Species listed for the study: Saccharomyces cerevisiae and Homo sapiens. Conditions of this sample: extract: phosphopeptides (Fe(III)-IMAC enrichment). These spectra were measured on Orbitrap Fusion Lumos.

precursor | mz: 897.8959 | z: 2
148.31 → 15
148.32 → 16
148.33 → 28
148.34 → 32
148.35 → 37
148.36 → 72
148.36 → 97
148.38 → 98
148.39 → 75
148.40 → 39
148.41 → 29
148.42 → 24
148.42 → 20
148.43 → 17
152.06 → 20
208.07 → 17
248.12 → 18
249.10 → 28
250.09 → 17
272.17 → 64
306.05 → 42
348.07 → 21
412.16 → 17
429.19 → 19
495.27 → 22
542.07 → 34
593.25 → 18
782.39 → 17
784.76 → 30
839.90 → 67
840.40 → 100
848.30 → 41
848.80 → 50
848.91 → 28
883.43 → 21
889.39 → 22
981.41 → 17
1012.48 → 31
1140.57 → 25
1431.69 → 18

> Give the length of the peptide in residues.
Residue count: 15.

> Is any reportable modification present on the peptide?
The answer is yes: phosphorylation on S13.

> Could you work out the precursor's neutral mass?
1793.777 Da, the result of (m/z minus 1.00728) times 2.

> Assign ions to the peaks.
- y2+ +PR, 272.17
- y5+ +PGS[Phospho], 593.25
- y9+, 981.41
- b3+ +QHY, 429.19
- y5-H3PO4+, 495.27
- y8-H3PO4+, 782.39
- y9-H3PO4+, 883.43
- y10-H3PO4+, 1012.48
- y11-H3PO4+, 1140.57
- y13-H3PO4+, 1431.69
- b2-H2O+, 248.12
- b2-NH3+, 249.10
- b3-NH3+, 412.16
- prec-H3PO4++, 848.91
- prec-NH3++, 889.39

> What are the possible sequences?
#1 QHYQKETESAPGS[Phospho]PR [99%]

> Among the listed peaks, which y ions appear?
y2, y5 and y9.

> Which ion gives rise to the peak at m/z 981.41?
The ion observed at m/z 981.41 is y9+. It represents the last 9 residues (TESAPGSPR), charge 1+.

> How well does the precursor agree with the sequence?
Referenced to the computed m/z of 897.8940, the error is +2.1 ppm.